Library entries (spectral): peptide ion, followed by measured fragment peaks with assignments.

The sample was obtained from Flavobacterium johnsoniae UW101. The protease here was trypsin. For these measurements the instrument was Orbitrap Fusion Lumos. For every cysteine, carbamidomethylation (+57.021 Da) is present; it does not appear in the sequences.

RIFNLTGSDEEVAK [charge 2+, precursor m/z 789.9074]
143.737; I=2
143.861; I=2
147.112; I=36 y1
149.579; I=2
155.117; I=4
157.108; I=5
200.139; I=9 y2-H2O
201.123; I=5 y2-NH3
202.513; I=3
218.149; I=48 y2
243.674; I=3
245.076; I=5 int(DE)
259.093; I=6 int(EE)
317.218; I=17 y3
332.802; I=3
339.599; I=3
406.768; I=3
417.259; I=5 b3
446.261; I=8 y4
490.177; I=4
495.760; I=4
502.763; I=6 b9(2+)
525.738; I=3
531.307; I=5 b4
558.782; I=3
560.199; I=3
575.304; I=11 y5
616.395; I=4 a5
631.805; I=7 b11(2+)
644.387; I=17 b5
681.948; I=4
745.437; I=15 b6
765.675; I=3
781.399; I=10 precursor-NH3(2+)
802.456; I=10 b7
834.383; I=5 y8
889.485; I=9 b8
987.493; I=5 b9-NH3
1004.516; I=50 b9
1116.528; I=5 b10-NH3
1133.557; I=33 b10
1234.604; I=20 a11
1245.582; I=5 b11-NH3
1246.563; I=7
1262.433; I=5
1262.600; I=100 b11
1333.671; I=18 a12
1361.671; I=33 b12
1404.710; I=18 y13-H2O
1415.692; I=4
1432.704; I=25 b13
1450.716; I=5
1565.428; I=4
Confidence: 0.99

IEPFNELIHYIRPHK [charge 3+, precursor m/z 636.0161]
175.119; I=9
185.165; I=8
197.129; I=7
201.123; I=16
213.160; I=6
215.139; I=75 a2
217.133; I=24 int(PF-CO)
229.118; I=17
243.134; I=43 b2
244.093; I=5 int(NE)
245.128; I=12 int(PF)
249.160; I=28
254.297; I=5
277.155; I=8
357.176; I=9 int(NEL)
359.171; I=7 int(PFN)
381.225; I=8 y3
391.197; I=5
435.236; I=12
475.770; I=11 y7(2+)
478.360; I=6
488.214; I=19 int(EPFN)
537.327; I=16 y4
549.638; I=6
550.262; I=8
555.308; I=19 y13(3+)
555.642; I=22 y13(3+) iso1
573.305; I=8 a5
588.852; I=9 y9(2+)
601.300; I=22 b5
626.326; I=5
642.852; I=6
646.853; I=5
650.411; I=19 y5
653.377; I=5 y10(2+)
653.880; I=7 y10(2+) iso1
663.347; I=11
701.391; I=6 y11-H2O(2+)
710.397; I=33 y11(2+)
714.380; I=11 int(PFNELI)
768.408; I=18
768.912; I=20
775.425; I=12 y12-NH3(2+)
783.931; I=34 y12(2+)
784.434; I=42 y12(2+) iso1
810.417; I=17
813.474; I=45 y6
822.442; I=9
823.943; I=10 y13-NH3(2+)
824.446; I=12 y13-NH3(2+) iso1
832.458; I=100 y13(2+)
851.442; I=7
881.456; I=11
887.971; I=6 y14-H2O(2+)
950.533; I=63 y7
977.506; I=5
978.468; I=6
995.495; I=55
1014.504; I=11
1063.618; I=29 y8
1176.701; I=13 y9
1283.691; I=10
1420.780; I=5
1546.038; I=5
Confidence: 0.99

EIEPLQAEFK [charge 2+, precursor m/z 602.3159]
110.071; I=6
120.080; I=11 imm(F)
121.561; I=5
129.065; I=7
129.102; I=27 y1-H2O
138.582; I=6
140.091; I=8
143.627; I=6
143.747; I=5
147.112; I=14 y1
148.963; I=6
159.112; I=34
183.149; I=16 int(PL-CO)
187.107; I=10
197.128; I=51
210.728; I=7
211.144; I=14 int(PL)
212.102; I=9
215.139; I=92 a2
225.123; I=22 b2-H2O
227.102; I=10 int(EP)
229.007; I=7
241.388; I=8
243.133; I=23 b2
257.124; I=8
287.789; I=8
294.181; I=38 y2
302.134; I=18
339.202; I=18 int(PLQ)
410.238; I=9 int(PLQA)
416.733; I=15 y7(2+)
462.350; I=8
494.259; I=22 y4
539.281; I=16 int(PLQAE)
604.305; I=9 y5-H2O
605.295; I=22 y5-NH3
622.319; I=22 y5
629.602; I=9
657.356; I=31
735.400; I=14 y6
832.453; I=100 y7
943.488; I=20 y8-H2O
961.498; I=26 y8
1016.506; I=20
Confidence: 0.99